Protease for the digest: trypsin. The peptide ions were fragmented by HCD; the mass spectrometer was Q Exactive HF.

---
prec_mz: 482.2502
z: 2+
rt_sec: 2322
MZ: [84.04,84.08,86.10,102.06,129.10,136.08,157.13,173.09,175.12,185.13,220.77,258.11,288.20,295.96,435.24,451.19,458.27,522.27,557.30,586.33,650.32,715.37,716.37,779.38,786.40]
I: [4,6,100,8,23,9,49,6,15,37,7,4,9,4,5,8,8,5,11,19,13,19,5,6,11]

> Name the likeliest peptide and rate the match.
  IAEGASM[+15.9949]IR: confident, 99%

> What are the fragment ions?
ion	m/z
immonium E-H2O	84.04
immonium L/I	86.10
immonium E	102.06
a2	157.13
y1	175.12
b2	185.13
y2	288.20
y3	435.24
y4-CH4SO	458.27
y4	522.27
y6-CH4SO	586.33
y6	650.32
y7-CH4SO	715.37
y7	779.38